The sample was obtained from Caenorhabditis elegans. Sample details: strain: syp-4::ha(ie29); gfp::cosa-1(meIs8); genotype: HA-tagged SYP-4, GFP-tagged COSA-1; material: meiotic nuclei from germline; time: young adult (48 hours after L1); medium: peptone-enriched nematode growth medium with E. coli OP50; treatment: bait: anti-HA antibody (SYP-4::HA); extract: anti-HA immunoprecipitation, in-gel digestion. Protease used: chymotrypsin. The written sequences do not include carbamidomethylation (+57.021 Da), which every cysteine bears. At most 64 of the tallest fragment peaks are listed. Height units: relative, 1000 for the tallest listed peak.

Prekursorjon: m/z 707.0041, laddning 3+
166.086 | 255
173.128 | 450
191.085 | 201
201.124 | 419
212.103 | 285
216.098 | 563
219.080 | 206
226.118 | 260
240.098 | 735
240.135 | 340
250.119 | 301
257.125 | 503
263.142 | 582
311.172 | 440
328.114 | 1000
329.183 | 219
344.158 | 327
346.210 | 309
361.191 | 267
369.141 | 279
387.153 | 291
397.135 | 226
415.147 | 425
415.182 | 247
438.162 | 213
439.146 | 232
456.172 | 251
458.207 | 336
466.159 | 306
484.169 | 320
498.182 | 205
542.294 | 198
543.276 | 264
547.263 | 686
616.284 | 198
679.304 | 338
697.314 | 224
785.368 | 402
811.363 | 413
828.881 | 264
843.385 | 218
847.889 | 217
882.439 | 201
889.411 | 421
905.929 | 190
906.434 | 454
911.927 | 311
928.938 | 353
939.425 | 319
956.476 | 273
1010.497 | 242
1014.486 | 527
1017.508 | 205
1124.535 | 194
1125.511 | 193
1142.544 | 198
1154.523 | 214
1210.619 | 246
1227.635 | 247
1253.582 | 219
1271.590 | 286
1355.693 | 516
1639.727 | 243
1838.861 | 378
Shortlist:
1. LSQQEEQKKQQPDDSSML, probability 90%
Modifications: none | Precursor error: +0.3 ppm | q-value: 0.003 | Taxon: Caenorhabditis elegans | Measured neutral mass: 2117.990 Da | Residues the ladder does not order: L1-S2, Q4-Q7, K8-Q10, P12-S16, M17-L18
Peak assignments:
- y2, 263.142
- b2, 201.124
- b3, 329.183
- b7, 843.385
- b10, 1227.635
- b11, 1355.693
- b16^2, 928.938
- b3-H2O, 311.172
- b6-H2O, 697.314
- b16-H2O, 1838.861
- a2, 173.128
- int PDD, 328.114
- int SQQ, 344.158
- int QEE-H2O, 369.141
- int QEE, 387.153
- int PDDS, 415.147
- int QPDD, 456.172